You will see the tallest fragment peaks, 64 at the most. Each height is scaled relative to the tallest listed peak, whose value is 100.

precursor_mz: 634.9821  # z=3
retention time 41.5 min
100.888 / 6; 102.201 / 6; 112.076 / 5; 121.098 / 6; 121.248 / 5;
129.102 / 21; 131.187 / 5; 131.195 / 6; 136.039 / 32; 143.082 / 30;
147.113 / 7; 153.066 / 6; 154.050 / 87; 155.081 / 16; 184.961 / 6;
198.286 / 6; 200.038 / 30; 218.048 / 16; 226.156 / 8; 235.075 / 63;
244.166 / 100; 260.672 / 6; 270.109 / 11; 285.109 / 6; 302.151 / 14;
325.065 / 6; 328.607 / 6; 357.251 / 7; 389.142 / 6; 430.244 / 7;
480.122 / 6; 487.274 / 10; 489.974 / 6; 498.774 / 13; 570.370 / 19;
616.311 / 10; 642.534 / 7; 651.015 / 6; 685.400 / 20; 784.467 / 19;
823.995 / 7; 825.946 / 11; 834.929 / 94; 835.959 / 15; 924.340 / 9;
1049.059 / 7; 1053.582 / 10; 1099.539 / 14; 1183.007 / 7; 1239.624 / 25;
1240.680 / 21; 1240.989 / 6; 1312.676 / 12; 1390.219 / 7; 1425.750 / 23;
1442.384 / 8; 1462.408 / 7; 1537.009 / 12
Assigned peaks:
147.11  y1 +K
244.17  y2 +P
357.25  y3 +L
570.37  y5 +VN
685.40  y6 +D
784.47  y7 +V
498.77  y9++ +PD
1239.62  y12 +GEG
834.93  y16++
235.08  b2 +SM(ox)
389.14  b4 +PG
129.10  y1-H2O
226.16  y2-H2O
270.11  internal GPD
302.15  internal PGF
430.24  internal PGFK
616.31  internal PGFKGE
ID: SM(ox)PGFKGEGPDVDVNLPK
Conf.: 0.99
Lower-ranked matches: none found
PTMs: oxidation on M2 | Calculated monoisotopic mass: 1901.9193 Da | Mass error: +2.7 ppm | Species: Homo sapiens | Order not fixed by the main ion series: S1-M2, P3-G4, F5-K6, G7-G9, P10-D11, V14-N15

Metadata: Organism(s): Homo sapiens. Note that fragmentation was by HCD.